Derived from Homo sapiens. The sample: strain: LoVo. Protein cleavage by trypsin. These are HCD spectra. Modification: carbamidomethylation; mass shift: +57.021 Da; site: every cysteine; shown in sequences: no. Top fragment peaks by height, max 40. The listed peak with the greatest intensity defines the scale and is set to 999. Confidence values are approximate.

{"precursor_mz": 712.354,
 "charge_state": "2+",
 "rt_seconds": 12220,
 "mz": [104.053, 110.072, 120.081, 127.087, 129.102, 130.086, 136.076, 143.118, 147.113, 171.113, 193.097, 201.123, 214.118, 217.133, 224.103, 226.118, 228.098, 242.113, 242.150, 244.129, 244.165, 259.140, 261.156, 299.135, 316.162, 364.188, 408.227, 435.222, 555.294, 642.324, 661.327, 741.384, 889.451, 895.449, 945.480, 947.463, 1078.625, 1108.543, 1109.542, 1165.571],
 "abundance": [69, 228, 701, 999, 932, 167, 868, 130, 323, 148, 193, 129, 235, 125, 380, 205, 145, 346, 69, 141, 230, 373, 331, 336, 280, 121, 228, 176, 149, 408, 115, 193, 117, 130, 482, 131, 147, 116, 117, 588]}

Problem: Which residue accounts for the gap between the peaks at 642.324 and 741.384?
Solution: The residue mass of valine (V) is 99.068, which matches the gap of 99.060.

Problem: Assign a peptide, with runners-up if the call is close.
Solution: [Carbamyl]-SKGYGFVSFFNK (confidence 0.99)

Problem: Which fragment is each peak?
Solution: imm F (120.081) | y1-H2O+ (129.102) | y1-NH3+ (130.086) | imm Y (136.076) | y1+ (147.113) | b2-NH3+ (242.113) | y2-NH3+ (244.129) | b2+ (259.140) | y2+ (261.156) | b3-NH3+ (299.135) | b3+ (316.162) | y3+ (408.227) | y4+ (555.294) | y5+ (642.324) | y6+ (741.384) | y8+ (945.480) | y9+ (1108.543) | y9+ 13C (1109.542) | y10+ (1165.571)

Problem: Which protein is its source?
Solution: Cytotoxic granule associated RNA binding protein TIA1 (TIA1, P31483), residues 146 to 157.